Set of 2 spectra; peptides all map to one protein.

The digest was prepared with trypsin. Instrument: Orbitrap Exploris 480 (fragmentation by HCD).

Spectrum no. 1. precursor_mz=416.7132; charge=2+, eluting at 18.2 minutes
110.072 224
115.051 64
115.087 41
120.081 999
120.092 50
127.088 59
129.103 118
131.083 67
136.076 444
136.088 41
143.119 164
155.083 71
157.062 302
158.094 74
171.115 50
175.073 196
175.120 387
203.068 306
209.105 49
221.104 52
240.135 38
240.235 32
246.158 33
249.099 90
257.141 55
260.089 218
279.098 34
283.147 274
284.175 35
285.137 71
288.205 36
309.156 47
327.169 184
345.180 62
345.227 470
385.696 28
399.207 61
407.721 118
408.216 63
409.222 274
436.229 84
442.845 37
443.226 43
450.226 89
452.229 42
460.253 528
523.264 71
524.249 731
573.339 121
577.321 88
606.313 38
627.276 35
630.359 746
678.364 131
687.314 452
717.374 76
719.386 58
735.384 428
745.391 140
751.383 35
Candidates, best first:
1. SDGLDGLR	very strong, 99%
Interpreted peaks:
y1-NH3	158.09
a2	175.07
y1	175.12
b2	203.07
b3	260.09
y2	288.21
y3	345.23
y4-NH3	443.23
y4	460.25
y5	573.34
y6	630.36
y7	745.39

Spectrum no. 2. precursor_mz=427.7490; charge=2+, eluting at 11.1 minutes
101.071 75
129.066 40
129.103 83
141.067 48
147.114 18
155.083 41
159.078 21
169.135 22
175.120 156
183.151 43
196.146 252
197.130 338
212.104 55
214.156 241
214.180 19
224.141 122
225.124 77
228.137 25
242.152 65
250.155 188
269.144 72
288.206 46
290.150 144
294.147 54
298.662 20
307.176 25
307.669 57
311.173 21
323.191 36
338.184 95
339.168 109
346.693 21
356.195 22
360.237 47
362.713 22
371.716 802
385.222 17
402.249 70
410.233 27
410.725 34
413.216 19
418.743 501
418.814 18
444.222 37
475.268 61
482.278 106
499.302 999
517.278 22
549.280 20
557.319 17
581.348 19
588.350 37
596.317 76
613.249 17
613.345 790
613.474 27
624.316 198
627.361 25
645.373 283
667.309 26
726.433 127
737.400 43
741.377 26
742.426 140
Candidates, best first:
1. QLNPNIR	very strong, 99%
Interpreted peaks:
a1	101.07
y1	175.12
NP internal	212.10
a2	214.16
b2-H2O	224.14
b2-NH3	225.12
LN internal	228.14
b2	242.15
y4²⁺	250.16
y2	288.21
y5-NH3²⁺	298.66
y5²⁺	307.18
b3-H2O	338.18
b3-NH3	339.17
b3	356.20
y3-NH3	385.22
y3	402.25
precursor-H2O²⁺	418.74
y4-NH3	482.28
y4	499.30
b5-H2O	549.28
y5-NH3	596.32
y5	613.35
y6	726.43

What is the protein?
Potassium channel protein (C3Y92_11390, A0A4P6HNZ6, Solidesulfovibrio carbinolicus).

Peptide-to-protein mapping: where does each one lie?
QLNPNIR (213-219), SDGLDGLR (339-346).

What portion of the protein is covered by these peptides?
Covered: 15 of 349 residues = 4%.